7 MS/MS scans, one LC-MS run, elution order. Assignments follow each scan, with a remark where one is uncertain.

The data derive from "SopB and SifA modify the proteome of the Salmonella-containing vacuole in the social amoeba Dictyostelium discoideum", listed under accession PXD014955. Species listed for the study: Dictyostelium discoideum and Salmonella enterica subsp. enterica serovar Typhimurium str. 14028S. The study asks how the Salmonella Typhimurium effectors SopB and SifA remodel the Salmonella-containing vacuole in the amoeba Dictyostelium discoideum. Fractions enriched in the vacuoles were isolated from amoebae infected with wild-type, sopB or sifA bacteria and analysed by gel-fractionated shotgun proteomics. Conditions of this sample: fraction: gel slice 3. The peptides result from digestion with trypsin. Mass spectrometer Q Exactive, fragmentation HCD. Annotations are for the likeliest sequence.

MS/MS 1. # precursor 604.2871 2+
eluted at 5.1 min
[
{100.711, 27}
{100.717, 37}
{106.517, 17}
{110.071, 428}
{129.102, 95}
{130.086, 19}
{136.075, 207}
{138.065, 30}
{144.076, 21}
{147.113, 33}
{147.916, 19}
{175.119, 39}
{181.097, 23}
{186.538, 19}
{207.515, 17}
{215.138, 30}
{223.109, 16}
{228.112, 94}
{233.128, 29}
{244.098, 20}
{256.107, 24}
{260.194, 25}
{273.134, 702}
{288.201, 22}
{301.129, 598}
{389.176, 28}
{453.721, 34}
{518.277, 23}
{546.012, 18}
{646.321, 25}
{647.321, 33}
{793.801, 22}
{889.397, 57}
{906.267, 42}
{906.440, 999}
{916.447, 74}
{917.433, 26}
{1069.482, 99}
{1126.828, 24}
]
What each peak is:
H immonium: 110.07
Y immonium: 136.08
y1: 175.12
a2: 273.13
b2: 301.13
y8 2+: 453.72
y5: 518.28
y6: 646.32
y6 M+1: 647.32
y8: 906.44
Call: HYPYQTNGAR with an M+1 precursor
Reliability: long shot, 35%
Alternative assignments: -

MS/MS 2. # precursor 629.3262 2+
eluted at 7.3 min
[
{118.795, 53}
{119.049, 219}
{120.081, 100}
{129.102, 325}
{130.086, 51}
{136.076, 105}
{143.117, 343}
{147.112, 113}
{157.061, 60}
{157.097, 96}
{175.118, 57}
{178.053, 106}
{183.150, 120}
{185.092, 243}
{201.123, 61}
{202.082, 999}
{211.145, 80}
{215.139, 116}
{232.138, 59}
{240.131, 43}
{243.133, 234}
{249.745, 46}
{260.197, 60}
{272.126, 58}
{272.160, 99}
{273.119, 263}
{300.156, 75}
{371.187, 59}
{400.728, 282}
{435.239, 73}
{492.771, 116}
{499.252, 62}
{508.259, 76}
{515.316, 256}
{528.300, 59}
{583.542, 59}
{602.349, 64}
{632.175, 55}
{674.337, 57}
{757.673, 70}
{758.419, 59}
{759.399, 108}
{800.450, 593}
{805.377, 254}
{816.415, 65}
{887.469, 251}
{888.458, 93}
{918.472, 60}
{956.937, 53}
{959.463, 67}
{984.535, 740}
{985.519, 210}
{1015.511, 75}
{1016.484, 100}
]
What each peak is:
y1-H2O: 129.10
y1-NH3: 130.09
y1: 147.11
internal PS-CO: 157.10
internal PS: 185.09
b2: 202.08
y2: 260.20
internal TGL: 272.16
b3: 273.12
y8 2+: 400.73
y9-H2O 2+: 435.24
y10 2+: 492.77
y5: 515.32
y6: 602.35
y8: 800.45
y10: 984.54
Call: SNAPSPTSPTGLK with an M+1 precursor
Reliability: near certain, 99%
Alternative assignments: -

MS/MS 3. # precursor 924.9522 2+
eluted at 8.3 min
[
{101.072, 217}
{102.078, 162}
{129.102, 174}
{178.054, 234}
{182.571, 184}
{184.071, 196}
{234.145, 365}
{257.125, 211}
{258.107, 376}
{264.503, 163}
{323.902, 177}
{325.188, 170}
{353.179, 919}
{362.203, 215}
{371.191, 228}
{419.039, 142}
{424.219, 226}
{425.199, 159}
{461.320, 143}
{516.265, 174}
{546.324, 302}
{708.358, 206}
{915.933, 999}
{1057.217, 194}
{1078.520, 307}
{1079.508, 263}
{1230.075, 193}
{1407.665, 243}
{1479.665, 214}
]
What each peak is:
a1: 101.07
y1-H2O: 129.10
y2: 234.15
b2: 258.11
b3-H2O: 353.18
y3: 362.20
b3: 371.19
b4-H2O: 424.22
b4-NH3: 425.20
y5: 546.32
p-H2O 2+: 915.93
y10: 1078.52
y13: 1407.67
Call: QQ(+0.98)LASNQSTESQALQSK
Reliability: toss-up, 50%
Alternative assignments: Q(+0.98)QLASNQSTESQALQSK - toss-up, 40%

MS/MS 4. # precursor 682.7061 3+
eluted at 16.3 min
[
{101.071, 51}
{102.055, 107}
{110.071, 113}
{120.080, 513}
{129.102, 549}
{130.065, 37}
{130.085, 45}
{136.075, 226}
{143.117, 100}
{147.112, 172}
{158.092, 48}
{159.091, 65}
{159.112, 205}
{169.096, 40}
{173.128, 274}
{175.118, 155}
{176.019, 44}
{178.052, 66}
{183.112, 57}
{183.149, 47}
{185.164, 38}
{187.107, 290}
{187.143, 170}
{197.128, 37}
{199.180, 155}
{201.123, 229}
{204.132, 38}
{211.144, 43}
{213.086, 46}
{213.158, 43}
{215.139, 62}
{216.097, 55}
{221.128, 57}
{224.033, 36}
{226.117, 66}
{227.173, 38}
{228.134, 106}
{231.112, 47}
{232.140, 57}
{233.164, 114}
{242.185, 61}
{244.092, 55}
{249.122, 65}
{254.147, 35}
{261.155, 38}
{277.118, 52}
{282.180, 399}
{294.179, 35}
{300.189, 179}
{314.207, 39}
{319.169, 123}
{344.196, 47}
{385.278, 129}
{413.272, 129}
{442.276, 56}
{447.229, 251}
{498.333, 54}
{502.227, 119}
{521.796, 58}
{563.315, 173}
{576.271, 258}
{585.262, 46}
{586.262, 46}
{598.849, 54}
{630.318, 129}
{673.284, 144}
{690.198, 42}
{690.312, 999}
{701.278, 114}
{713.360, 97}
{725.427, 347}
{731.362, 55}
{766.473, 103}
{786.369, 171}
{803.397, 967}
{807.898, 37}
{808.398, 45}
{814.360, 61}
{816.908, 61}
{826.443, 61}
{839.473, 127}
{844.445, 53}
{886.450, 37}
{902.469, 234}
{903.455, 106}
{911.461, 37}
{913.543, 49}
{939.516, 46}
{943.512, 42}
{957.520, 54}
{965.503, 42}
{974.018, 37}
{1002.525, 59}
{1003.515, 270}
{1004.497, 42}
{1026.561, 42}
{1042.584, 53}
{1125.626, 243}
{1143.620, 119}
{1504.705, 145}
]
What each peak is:
Q immonium: 101.07
E immonium: 102.06
F immonium: 120.08
y1-NH3: 158.09
a2: 159.11
b2-H2O: 169.10
internal SL-CO: 173.13
y1: 175.12
internal SL-H2O: 183.11
internal VL-CO: 185.16
b2: 187.11
internal LI-CO: 199.18
internal SL: 201.12
internal VL: 213.16
internal QS: 216.10
internal PGA: 226.12
internal LI: 227.17
internal LN: 228.13
y2: 232.14
internal IK: 242.19
internal NE: 244.09
internal FE-CO: 249.12
internal FE: 277.12
b3-H2O: 282.18
b3: 300.19
internal SLI: 314.21
y3: 319.17
a4: 385.28
b4: 413.27
y4: 447.23
internal PGAFE: 502.23
b10 2+: 521.80
b11-H2O 2+: 563.32
y5: 576.27
y6-NH3: 673.28
y6: 690.31
b8: 766.47
y7-NH3: 786.37
y7: 803.40
y15-H2O 2+: 807.90
y15-NH3 2+: 808.40
y15 2+: 816.91
y8: 902.47
b9: 913.54
y9: 1003.52
b10: 1042.58
b11-H2O: 1125.63
b11: 1143.62
Call: VSLIKPGAFETVLNEQSGR with an M+1 precursor
Reliability: near certain, 99%
Alternative assignments: -

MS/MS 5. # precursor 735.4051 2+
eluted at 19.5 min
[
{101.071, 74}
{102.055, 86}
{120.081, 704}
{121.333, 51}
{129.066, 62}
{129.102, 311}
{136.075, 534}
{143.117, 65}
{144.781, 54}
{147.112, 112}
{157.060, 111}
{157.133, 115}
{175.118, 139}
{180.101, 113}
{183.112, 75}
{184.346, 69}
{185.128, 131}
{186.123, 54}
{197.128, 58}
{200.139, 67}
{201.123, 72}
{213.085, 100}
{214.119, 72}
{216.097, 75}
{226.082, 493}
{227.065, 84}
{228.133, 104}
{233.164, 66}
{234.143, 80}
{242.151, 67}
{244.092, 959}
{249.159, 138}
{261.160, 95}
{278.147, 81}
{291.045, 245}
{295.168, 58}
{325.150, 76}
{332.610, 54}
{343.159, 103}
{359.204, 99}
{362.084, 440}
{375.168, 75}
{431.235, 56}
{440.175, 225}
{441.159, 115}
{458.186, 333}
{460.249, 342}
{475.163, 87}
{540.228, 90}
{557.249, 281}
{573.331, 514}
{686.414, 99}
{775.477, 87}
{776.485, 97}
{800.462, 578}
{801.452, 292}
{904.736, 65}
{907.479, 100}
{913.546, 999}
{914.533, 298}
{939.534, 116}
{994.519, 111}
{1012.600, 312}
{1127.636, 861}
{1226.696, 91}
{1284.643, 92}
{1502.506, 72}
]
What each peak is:
a1: 102.06
y1: 175.12
internal NV-CO: 186.12
internal IN-CO: 200.14
internal NV: 214.12
a2: 216.10
b2-H2O: 226.08
b2-NH3: 227.07
internal IN: 228.13
b2: 244.09
b3-H2O: 325.15
b3: 343.16
y3: 359.20
b4-H2O: 440.18
b4-NH3: 441.16
b4: 458.19
y4: 460.25
b5-NH3: 540.23
b5: 557.25
y5: 573.33
y6: 686.41
y7: 800.46
y8: 913.55
y9: 1012.60
y10: 1127.64
y11: 1226.70
Call: (+42.01)-SNVDVINIITSPR
Reliability: toss-up, 55%
Alternative assignments: -

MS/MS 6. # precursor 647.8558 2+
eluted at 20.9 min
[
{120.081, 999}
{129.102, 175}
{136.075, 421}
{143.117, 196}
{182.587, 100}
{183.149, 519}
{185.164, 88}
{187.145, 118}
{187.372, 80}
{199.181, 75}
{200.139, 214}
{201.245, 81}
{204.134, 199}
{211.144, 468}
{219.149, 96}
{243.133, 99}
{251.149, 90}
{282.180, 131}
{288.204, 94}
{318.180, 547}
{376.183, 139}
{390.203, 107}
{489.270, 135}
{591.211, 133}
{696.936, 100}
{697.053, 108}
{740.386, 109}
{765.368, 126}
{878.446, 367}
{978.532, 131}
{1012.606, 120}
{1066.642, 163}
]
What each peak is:
F immonium: 120.08
y1-H2O: 129.10
a2: 143.12
y2: 204.13
internal IE: 243.13
b3: 318.18
y4: 376.18
internal IEF: 390.20
y5: 489.27
y7: 765.37
y8: 878.45
Call: GIFVIEFIGN(+0.98)GK
Reliability: near certain, 99%
Alternative assignments: -

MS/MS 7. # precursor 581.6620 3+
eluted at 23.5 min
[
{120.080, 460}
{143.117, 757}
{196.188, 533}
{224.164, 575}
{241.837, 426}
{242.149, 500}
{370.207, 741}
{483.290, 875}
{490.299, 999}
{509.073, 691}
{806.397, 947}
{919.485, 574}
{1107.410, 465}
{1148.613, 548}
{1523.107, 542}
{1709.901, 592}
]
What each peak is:
F immonium: 120.08
a1: 143.12
b2: 242.15
b3: 370.21
b4: 483.29
y4: 490.30
y7: 806.40
y8: 919.49
Call: (+57.02)-LAQLLEVISNDPVFK
Reliability: toss-up, 40%
Alternative assignments: -